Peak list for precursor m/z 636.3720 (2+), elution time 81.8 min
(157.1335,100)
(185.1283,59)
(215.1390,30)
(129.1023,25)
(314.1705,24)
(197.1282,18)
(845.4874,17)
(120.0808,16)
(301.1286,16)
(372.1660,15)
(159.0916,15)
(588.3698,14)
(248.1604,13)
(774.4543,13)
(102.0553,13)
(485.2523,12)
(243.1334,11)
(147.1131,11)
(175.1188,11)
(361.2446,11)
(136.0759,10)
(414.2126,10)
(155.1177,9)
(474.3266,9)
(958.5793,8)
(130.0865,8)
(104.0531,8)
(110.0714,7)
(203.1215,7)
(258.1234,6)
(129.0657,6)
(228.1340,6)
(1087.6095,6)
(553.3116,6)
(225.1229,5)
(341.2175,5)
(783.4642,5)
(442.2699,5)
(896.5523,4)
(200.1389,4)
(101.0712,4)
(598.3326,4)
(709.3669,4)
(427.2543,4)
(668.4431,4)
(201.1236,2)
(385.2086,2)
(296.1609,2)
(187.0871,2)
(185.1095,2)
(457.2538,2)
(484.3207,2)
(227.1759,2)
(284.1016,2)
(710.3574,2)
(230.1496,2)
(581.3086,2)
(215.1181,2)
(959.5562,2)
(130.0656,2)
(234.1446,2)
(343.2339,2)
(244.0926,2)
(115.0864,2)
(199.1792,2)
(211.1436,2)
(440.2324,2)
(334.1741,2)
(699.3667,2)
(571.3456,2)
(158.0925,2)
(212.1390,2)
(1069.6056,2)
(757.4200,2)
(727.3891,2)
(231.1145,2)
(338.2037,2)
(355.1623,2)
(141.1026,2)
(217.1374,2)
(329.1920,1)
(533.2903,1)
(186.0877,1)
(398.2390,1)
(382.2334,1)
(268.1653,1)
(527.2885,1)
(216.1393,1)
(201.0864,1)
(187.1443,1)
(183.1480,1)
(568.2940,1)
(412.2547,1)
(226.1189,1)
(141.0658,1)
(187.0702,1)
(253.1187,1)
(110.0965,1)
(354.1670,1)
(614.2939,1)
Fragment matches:
147.1131  y1
248.1604  y2
361.2446  y3
474.3266  y4
588.3698  y5
774.4543  y6
845.4874  y7
958.5793  y8
1087.6095  y9
185.1283  b2
314.1705  b3
427.2543  b4
129.1023  y1-H2O
130.0865  y1-NH3
230.1496  y2-H2O
343.2339  y3-H2O
571.3456  y5-NH3
757.4200  y6-NH3
1069.6056  y9-H2O
296.1609  b3-H2O
157.1335  a2
187.1443  int(LT-CO)
197.1282  int(LT-H2O)
199.1792  int(LL-CO)
200.1389  int(NL-CO)
215.1390  int(LT)
225.1229  int(IE-H2O)
227.1759  int(LL)
228.1340  int(NL)
243.1334  int(IE)
258.1234  int(AW)
301.1286  int(WN)
341.2175  int(NLL)
372.1660  int(AWN)
414.2126  int(WNL)
485.2523  int(LAWN)
102.0553  E immonium
159.0916  W immonium
Peptide candidates:
* AIELAWNLLTK: 0.99
Monoisotopic mass: 1270.7285 Da | Precursor error: +0.7 ppm | Matched intensity: 74% | Bond coverage: 9 of 10 | Observed mass: 1270.729 Da | Residues whose order the peaks leave open: A1-I2

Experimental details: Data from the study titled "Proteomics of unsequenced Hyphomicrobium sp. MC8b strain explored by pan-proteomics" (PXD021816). The sample under study is from Hyphomicrobium sp. MC8b. The sample: strain: MC8b; material: cells; medium: mineral minimal medium; time: exponential phase; genome: PRJEB40967. Cleaved with trypsin. Note that the instrument was Q Exactive HF.